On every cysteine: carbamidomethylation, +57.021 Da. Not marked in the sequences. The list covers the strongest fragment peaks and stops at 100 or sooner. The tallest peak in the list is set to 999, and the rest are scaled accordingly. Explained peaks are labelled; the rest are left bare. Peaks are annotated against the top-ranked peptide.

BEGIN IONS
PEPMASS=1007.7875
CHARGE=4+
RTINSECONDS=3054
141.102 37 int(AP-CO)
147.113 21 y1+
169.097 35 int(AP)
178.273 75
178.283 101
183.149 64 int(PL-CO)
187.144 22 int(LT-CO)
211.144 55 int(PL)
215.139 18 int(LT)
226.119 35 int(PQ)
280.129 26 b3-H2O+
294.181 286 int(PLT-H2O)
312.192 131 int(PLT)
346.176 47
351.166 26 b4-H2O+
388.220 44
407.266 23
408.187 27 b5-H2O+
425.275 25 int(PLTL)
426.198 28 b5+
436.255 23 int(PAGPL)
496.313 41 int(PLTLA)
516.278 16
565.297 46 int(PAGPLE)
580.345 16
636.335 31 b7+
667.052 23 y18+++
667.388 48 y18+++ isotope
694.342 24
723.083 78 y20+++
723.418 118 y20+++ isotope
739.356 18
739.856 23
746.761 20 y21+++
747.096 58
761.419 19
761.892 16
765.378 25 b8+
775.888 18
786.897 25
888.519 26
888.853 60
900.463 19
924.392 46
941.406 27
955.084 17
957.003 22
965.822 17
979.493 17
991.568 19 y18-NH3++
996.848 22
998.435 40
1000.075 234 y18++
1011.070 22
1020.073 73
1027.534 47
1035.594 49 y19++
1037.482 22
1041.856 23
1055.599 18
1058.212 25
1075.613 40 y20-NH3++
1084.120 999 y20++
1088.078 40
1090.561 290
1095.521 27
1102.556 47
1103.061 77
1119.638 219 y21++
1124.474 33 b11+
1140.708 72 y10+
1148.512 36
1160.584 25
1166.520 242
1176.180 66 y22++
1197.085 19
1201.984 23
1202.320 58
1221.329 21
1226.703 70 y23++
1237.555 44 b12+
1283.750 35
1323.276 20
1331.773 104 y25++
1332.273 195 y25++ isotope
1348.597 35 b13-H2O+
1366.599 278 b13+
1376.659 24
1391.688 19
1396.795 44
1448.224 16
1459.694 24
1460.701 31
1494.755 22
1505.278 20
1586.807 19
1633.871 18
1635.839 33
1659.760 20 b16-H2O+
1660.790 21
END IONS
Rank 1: EAPAGPLEEDDLEPLTLAPAPAPRPPQDLIGLRLAQEK (confidence 0.90)
Elemental formula: C179H291N47O58
Monoisotopic mass: 4027.1266 Da
Mass error: -1.4 ppm
Intensity explained: 62%
Bond coverage: 14 of 37
Protein's organism: Homo sapiens
Residues the ladder does not order: E1-G5, P6-L7, E9-D11, P14-L15, P21-D28, L29-E37

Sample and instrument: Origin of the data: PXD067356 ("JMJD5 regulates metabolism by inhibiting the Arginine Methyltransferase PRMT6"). The study covers Homo sapiens and Mus musculus. The study asks how the dioxygenase JMJD5 acts on its targets and identifies arginine hydroxylation of ISY1, which then inhibits PRMT6. These runs analyse ISY1 in the presence of wild-type or catalytically dead JMJD5, in triplicate, presumably to detect the JMJD5-dependent hydroxylation. Sample conditions: genotype: JMJD5 wild type. The digestion used trypsin. Fragmentation by HCD; spectra measured on Orbitrap Fusion Lumos.